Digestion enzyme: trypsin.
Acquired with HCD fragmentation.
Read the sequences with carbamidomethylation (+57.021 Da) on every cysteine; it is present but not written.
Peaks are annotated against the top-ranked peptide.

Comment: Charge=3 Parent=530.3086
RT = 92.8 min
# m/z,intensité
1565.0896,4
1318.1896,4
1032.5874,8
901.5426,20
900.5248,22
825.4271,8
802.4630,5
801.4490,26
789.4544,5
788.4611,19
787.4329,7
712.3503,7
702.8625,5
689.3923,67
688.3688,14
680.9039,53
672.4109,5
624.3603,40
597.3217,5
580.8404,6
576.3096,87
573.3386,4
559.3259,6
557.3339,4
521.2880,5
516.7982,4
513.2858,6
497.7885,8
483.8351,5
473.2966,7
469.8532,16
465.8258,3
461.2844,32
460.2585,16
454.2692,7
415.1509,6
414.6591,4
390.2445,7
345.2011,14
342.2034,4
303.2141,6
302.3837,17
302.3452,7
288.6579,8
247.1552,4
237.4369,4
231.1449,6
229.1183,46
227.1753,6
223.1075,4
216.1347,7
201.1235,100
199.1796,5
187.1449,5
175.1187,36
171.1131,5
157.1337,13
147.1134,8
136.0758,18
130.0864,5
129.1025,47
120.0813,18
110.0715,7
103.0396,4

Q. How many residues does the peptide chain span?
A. 14 amino acid residues.

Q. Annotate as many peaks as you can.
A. 175.1187 = y1, 303.2141 = y2, 390.2445 = y3, 461.2844 = y4, 231.1449 = y4++, 576.3096 = y5, 288.6579 = y5++, 689.3923 = y6, 345.2011 = y6++, 788.4611 = y7, 901.5426 = y8, 1032.5874 = y9, 516.7982 = y9++, 580.8404 = y10++, 624.3603 = y11++, 680.9039 = y12++, 454.2692 = y12+++, 229.1183 = b2, 342.2034 = b3, 557.3339 = b5, 688.3688 = b6, 801.4490 = b7, 900.5248 = b8, 201.1235 = a2, 199.1796 = internal LL-CO, 216.1347 = internal SK, 227.1753 = internal LL, 460.2585 = internal LSKM

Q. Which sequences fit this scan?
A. DLLSKMLVIDASKR (secure)